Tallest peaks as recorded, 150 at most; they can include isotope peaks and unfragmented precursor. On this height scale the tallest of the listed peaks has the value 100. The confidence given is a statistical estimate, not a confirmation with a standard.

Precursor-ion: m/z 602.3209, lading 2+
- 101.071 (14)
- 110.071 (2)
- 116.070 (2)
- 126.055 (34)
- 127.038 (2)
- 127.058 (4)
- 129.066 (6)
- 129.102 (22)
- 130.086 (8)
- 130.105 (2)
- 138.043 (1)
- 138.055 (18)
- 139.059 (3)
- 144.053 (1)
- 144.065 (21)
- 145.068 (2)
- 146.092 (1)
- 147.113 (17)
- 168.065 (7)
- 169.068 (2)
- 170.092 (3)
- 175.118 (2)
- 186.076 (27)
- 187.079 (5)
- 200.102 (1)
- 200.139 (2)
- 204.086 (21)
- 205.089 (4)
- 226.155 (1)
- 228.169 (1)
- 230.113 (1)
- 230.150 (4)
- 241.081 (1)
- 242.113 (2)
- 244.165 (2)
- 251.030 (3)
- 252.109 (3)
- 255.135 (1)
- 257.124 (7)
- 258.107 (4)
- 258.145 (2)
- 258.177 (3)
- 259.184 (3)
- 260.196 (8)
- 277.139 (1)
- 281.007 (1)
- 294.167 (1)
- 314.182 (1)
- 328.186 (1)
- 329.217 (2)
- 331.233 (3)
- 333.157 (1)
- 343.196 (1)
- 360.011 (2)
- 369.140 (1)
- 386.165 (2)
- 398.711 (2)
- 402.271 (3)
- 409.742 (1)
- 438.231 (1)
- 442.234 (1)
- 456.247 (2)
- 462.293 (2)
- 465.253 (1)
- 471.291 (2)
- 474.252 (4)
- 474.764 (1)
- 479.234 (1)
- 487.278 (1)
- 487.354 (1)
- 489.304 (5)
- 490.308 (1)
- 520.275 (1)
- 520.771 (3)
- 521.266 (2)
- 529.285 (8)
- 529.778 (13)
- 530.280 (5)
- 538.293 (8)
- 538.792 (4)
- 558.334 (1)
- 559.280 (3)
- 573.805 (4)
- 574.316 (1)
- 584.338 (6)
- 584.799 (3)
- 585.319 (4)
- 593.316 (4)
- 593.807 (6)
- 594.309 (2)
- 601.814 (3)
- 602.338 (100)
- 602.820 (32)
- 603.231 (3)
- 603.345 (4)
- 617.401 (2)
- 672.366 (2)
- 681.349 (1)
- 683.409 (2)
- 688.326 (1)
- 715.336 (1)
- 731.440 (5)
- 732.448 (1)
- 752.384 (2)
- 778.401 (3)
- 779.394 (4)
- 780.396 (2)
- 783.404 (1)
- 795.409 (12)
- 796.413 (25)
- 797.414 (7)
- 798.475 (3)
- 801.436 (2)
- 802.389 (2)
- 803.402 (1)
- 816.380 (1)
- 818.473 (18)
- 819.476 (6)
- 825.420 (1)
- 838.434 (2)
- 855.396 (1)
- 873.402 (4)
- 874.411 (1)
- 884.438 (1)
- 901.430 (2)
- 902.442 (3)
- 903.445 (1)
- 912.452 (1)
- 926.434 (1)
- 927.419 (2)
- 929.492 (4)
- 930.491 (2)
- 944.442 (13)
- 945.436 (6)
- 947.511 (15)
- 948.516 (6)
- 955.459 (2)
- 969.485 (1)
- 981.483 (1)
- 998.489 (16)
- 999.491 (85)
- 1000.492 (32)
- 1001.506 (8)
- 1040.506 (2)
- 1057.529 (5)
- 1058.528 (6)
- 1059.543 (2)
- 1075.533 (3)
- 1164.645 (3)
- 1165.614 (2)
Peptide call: GAQESNKSAAIK, very strong, 99%
Chemical formula: C49H86N16O19
Error: +1.4 ppm
Bonds covered: 11 of 11
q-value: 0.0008
Protein match: Calcium/calmodulin-dependent protein kinase type 1-like (LOC103508598, A0A3Q0IRS2)
Protein positions: 155-166
Organism: Diaphorina citri
Order taken from the database: none
Ions assigned: 147.113 y1 | 260.196 y2 | 331.233 y3 | 402.271 y4 | 489.304 y5 | 617.401 y6 | 731.440 y7 | 818.473 y8 | 409.742 y8 2+ | 947.511 y9 | 538.293 y10 2+ | 573.805 y11 2+ | 129.066 b2 | 257.124 b3 | 386.165 b4 | 715.336 b7 | 873.402 b9 | 944.442 b10 | 1057.529 b11 | 129.102 y1-H2O | 130.086 y1-NH3 | 471.291 y5-H2O | 801.436 y8-NH3 | 929.492 y9-H2O | 465.253 y9-H2O 2+ | 529.285 y10-H2O 2+ | 529.778 y10-NH3 2+ | 369.140 b4-NH3 | 855.396 b9-H2O | 926.434 b10-H2O | 927.419 b10-NH3 | 1040.506 b11-NH3 | 101.071 a2 | 593.316 prec-H2O 2+ | 593.807 prec-NH3 2+ | 230.113 int SAA | 343.196 int SAAI | 130.105 y1-H2O iso1 | 490.308 y5 iso1 | 530.280 y10-NH3 2+ iso1 | 538.792 y10 2+ iso1 | 594.309 prec-NH3 2+ iso1 | 732.448 y7 iso1 | 819.476 y8 iso1 | 874.411 b9 iso1 | 930.491 y9-H2O iso1 | 948.516 y9 iso1 | 1058.528 b11 iso1

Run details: Sample: Diaphorina citri. No protease was added before measurement. Tandem mass spectra were obtained on Orbitrap Fusion Lumos.